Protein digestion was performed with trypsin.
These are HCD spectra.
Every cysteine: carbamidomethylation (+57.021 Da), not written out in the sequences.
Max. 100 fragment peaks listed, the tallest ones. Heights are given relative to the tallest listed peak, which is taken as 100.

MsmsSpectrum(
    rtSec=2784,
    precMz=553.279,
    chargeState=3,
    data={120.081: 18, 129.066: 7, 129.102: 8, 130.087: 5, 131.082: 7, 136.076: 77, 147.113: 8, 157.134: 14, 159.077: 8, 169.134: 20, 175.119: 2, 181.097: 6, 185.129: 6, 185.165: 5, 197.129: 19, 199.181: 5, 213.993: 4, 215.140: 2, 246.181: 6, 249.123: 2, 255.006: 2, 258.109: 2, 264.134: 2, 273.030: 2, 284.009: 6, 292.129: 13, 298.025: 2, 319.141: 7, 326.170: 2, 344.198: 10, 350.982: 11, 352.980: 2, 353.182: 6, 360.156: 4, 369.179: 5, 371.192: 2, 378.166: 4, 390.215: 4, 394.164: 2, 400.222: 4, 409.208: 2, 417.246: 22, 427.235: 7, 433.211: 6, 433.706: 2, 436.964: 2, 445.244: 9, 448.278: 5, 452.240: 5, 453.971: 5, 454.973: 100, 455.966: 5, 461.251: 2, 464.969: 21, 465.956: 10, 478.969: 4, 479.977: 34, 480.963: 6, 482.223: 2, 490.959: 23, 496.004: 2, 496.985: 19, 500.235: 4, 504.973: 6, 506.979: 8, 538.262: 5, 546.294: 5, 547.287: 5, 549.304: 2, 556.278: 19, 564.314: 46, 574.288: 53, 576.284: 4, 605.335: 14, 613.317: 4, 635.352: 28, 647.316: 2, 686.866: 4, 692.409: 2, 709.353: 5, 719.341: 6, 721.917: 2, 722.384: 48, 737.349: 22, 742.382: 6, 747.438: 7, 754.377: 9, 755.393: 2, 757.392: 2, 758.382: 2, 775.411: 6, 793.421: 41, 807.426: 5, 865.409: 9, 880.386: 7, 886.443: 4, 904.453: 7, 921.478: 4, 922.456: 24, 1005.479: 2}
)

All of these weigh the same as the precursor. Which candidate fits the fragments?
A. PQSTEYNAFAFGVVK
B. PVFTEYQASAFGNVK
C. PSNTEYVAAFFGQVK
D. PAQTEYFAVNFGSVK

Which one? B, PVFTEYQASAFGNVK.

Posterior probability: 99%
Ions assigned: 147.113 -> y1 +K, 246.181 -> y2 +V, 417.246 -> y4 +GN, 564.314 -> y5 +F, 635.352 -> y6 +A, 722.384 -> y7 +S, 793.421 -> y8 +A, 921.478 -> y9 +Q, 197.129 -> b2 +PV, 344.198 -> b3 +F, 445.244 -> b4 +T, 574.288 -> b5 +E, 737.349 -> b6 +Y, 865.409 -> b7 +Q, 129.102 -> y1-18, 130.087 -> y1-17, 400.222 -> y4-17, 547.287 -> y5-17, 353.182 -> y7-17^2+, 775.411 -> y8-18, 904.453 -> y9-17, 452.240 -> y9-18^2+, 427.235 -> b4-18, 556.278 -> b5-18, 719.341 -> b6-18, 169.134 -> a2, 546.294 -> a5, 709.353 -> a6, 131.082 -> int(AS-28), 159.077 -> int(AS), 249.123 -> int(FT), 264.134 -> int(YQ-28), 292.129 -> int(YQ), 319.141 -> int(FGN), 360.156 -> int(FTE-18), 378.166 -> int(FTE), 394.164 -> int(TEY), 120.081 -> imm(F), 136.076 -> imm(Y)